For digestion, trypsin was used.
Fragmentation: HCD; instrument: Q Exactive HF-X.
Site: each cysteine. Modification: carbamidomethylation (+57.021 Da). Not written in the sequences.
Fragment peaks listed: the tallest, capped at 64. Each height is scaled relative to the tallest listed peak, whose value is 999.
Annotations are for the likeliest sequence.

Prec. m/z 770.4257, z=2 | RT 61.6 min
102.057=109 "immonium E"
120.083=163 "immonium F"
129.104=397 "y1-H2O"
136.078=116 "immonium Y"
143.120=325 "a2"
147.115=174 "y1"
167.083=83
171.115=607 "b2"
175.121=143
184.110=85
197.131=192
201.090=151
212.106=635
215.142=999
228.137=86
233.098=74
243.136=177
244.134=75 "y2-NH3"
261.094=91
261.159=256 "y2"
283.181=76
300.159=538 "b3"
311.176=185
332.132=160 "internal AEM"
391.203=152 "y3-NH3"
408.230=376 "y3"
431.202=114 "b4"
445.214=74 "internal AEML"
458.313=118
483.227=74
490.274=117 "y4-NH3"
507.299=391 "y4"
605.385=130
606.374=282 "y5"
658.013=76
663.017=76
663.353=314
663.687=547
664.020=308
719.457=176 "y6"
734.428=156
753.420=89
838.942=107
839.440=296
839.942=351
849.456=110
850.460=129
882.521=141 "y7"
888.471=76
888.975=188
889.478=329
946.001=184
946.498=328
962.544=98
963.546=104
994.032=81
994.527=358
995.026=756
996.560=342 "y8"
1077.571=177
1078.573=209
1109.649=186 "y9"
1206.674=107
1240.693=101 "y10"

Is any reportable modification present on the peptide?
The answer is no.

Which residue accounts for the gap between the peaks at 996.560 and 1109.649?
The spacing comes out at 113.089. That corresponds to leucine or isoleucine (L/I), residue mass 113.084.

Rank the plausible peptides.
1. VAEMLNYLVVFNK (prob. 99%)